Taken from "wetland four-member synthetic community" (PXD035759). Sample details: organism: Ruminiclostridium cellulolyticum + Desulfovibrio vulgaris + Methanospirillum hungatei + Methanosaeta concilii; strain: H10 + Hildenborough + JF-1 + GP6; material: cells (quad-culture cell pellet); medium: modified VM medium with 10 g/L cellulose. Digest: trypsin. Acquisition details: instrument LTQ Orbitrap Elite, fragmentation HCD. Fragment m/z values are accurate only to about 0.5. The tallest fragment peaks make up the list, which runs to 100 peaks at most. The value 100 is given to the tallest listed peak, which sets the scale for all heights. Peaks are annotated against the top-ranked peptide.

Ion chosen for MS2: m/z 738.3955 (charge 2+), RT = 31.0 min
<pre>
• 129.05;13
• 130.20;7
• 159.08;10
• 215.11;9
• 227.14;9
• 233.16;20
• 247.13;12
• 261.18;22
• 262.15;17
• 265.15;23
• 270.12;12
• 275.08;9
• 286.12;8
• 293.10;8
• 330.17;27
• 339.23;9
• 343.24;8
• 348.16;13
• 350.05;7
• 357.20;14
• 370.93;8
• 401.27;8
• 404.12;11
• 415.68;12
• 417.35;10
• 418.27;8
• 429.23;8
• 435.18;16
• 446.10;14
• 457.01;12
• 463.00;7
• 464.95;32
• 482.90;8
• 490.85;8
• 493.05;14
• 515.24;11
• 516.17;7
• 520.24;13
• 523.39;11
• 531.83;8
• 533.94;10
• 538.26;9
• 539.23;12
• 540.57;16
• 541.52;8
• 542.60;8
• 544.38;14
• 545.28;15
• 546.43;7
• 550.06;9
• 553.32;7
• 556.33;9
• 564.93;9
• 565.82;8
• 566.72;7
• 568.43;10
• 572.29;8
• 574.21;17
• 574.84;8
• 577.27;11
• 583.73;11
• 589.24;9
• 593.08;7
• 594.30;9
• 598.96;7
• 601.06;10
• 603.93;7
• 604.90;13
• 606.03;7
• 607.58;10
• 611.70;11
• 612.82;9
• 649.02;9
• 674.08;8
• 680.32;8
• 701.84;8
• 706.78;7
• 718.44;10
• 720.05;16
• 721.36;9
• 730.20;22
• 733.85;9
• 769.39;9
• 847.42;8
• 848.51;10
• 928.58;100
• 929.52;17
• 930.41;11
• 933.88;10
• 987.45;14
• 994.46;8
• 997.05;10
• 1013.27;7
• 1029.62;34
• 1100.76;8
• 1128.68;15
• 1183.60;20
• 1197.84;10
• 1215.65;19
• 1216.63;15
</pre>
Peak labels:
545.28  y4
928.58  y8
464.95  y8^2
1029.62  y9
1128.68  y10
564.93  y10^2
1215.65  y11
261.18  b2
348.16  b3
286.12  y2-NH3
330.17  b3-H2O
429.23  b4-H2O
233.16  a2
520.24  a5
546.43  y4 13C
929.52  y8 13C
1216.63  y11 13C
Top candidate: IFSVTPTGQELQR
Match probability: 0.99
Elemental formula: C65H106N18O21; Calculated monoisotopic mass: 1474.7780 Da; Precursor mass error: -1.0 ppm; Matched intensity: 31%; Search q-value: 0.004; Specificity: one end was not made by the enzyme; Order taken from the database: I1-F2, P6-Q9, E10-R13